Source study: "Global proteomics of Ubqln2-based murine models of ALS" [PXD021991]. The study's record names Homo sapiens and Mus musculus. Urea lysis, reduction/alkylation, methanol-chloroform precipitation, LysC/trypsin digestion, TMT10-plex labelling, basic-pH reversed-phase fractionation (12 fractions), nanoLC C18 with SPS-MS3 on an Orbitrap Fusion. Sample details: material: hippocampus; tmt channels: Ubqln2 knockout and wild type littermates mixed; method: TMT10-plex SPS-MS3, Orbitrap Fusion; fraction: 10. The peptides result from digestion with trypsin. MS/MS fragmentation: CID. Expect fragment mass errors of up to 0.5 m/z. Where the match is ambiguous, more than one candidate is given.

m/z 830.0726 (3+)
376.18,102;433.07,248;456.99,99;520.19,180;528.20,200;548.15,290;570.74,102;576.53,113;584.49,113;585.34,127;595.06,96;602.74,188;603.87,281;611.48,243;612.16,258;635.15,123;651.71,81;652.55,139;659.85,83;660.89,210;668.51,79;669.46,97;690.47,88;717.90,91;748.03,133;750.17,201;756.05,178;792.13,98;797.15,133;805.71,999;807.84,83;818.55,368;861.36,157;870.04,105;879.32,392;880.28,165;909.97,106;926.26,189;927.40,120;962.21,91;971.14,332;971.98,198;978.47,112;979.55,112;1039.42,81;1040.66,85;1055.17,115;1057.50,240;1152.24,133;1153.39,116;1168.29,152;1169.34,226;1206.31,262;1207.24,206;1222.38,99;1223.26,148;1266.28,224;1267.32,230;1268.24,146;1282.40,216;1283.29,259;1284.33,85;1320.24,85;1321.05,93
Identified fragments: 805.71 (b_12^2); 879.32 (y_6); 971.14 (b_15^2); 548.15 (y_3); 603.87 (y_9^2); 1206.31 (y_9); 433.07 (y_2); 1282.40 (b_9); 660.89 (y_10^2); 1207.24 (y_9 M+1); 750.17 (y_5); 926.26 (b_6); 880.28 (y_6 M+1); 635.15 (y_4); 376.18 (y_1)
Sequence: [+229.1629]-YDATM[+15.9949]VEINPMVEDSDGK[+229.1629] (0.95)
Error: +1.8 ppm; Matched intensity: 38%; Protein match: Succinate--CoA ligase [ADP-forming] subunit beta, mitochondrial (Sucla2, Q9Z2I9); Location: 250-267; Species: Mus musculus; Stretches of unproven order: Y1-V6, E7-I8, P10-V12